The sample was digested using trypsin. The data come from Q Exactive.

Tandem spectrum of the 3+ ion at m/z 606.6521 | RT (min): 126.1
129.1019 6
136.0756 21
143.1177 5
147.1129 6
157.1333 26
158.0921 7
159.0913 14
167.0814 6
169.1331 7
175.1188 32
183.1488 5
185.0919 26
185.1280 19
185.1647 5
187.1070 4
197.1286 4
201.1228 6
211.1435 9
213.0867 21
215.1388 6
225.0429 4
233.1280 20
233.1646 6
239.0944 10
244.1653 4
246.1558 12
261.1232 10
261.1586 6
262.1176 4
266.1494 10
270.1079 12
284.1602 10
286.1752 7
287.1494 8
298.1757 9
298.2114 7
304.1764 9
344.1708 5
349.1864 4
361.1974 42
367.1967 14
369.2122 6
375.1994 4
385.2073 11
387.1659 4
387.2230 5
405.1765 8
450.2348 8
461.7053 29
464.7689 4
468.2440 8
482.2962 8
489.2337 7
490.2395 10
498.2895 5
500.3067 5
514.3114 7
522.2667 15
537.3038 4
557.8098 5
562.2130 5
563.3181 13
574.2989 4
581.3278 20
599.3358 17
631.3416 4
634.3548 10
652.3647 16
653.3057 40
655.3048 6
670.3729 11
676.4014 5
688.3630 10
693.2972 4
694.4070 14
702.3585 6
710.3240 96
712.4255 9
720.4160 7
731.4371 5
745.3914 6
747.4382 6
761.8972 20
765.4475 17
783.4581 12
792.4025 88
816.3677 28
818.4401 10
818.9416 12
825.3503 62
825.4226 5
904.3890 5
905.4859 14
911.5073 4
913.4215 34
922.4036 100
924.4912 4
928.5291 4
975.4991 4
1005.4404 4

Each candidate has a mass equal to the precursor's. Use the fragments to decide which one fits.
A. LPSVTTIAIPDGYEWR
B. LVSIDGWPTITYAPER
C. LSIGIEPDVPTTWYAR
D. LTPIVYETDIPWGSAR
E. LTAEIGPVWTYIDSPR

Candidate A, LPSVTTIAIPDGYEWR.

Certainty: almost certain
Peak assignments:
136.08	Y immonium
157.13	internal-IA-CO
158.09	y1-NH3
159.09	W immonium
167.08	internal-PS-H2O
175.12	y1
183.15	a2
185.09	internal-PS
185.13	internal-IA
187.11	internal-SV
197.13	internal-TI-H2O
201.12	internal-VT
211.14	b2
213.09	internal-PD
215.14	internal-TI
266.15	internal-PSV-H2O
270.11	internal-PDG
284.16	internal-PSV
286.18	internal-TIA
298.18	b3
298.21	internal-IAI
344.17	y2-NH3
361.20	y2
385.21	internal-PSVT
387.22	internal-TTIA
461.71	y7++
490.24	y3
498.29	b5
562.21	internal-PDGYE
581.33	b6-H2O
599.34	b6
653.31	y4
693.30	y5-NH3
694.41	b7-H2O
710.32	y5
712.43	b7
765.45	b8-H2O
783.46	b8
825.35	y6
904.39	y7-H2O
922.40	y7
Likely also present: FRPLYDIPYMFEAR/3 at m/z 606.64, with y2 246.16, b2 304.18, y3 375.20, b4 514.31, y4 522.27, b6 792.40, y6 816.37, b7 905.49, y7 913.42